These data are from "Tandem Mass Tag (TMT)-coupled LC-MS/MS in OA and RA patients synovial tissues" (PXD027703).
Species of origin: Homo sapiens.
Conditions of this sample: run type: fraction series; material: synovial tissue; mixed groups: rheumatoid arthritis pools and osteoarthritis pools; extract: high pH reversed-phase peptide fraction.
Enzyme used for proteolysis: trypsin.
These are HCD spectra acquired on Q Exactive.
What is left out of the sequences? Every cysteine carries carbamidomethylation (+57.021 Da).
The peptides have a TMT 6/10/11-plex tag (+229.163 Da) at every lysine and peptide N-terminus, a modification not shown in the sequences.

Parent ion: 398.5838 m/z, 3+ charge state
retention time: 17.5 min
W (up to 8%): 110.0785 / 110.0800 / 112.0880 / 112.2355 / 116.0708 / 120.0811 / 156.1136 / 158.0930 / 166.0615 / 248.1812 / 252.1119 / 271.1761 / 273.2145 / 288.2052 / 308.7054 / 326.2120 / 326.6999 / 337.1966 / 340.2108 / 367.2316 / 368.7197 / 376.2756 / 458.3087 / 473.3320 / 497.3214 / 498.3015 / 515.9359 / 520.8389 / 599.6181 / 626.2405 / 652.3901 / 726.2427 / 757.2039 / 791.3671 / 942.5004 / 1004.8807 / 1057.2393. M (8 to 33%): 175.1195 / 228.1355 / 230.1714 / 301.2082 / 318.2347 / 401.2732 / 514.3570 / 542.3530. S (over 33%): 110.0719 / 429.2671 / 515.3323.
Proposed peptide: AQIHGGILR, 0.99
Molecular formula: C50[13C]4H93N16[15N]O13
Cleavages seen: 7 of 8
Source protein: Basement membrane-specific heparan sulfate proteoglycan core protein (HSPG2, P98160)
Position in protein: 1911-1919
Protein's organism: Homo sapiens
Ions assigned:
110.0719 immonium H
112.0880 immonium R-NH3
158.0930 y1-NH3
175.1195 y1
228.1355 internal GGI
230.1714 whole tag
252.1119 internal HGG
271.1761 y2-NH3
273.2145 a1
288.2052 y2
301.2082 b1
326.6999 y6++
340.2108 b4++
368.7197 b5++
401.2732 a2
429.2671 b2
458.3087 y4
498.3015 y5-NH3
514.3570 a3
515.3323 y5
542.3530 b3
652.3901 y6